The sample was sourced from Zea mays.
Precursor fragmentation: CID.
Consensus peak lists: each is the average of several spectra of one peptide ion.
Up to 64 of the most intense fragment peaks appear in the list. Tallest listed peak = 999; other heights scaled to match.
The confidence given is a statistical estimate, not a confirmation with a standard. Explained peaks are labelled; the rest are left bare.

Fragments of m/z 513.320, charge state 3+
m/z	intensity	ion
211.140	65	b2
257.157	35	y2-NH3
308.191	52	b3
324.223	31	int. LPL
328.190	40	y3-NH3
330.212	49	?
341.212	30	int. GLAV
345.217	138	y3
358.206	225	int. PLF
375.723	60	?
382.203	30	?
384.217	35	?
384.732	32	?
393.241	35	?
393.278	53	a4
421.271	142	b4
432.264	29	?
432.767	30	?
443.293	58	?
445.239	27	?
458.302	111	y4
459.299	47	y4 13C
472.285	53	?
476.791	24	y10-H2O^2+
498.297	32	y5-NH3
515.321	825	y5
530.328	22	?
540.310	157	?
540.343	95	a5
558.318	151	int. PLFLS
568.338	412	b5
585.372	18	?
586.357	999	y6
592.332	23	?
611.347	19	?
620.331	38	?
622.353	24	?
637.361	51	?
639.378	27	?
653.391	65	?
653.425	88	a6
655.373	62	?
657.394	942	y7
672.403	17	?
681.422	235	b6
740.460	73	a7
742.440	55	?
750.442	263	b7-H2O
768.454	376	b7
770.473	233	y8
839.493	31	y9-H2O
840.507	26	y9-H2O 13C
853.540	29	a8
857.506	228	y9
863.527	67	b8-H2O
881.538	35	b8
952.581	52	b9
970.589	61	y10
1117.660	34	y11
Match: PLPLFLSLAAGLAVR 99%
Modified residues: none
Molecular formula: C74H124N18O17
Calculated mass: 1536.9392 Da
Intensity explained: 86%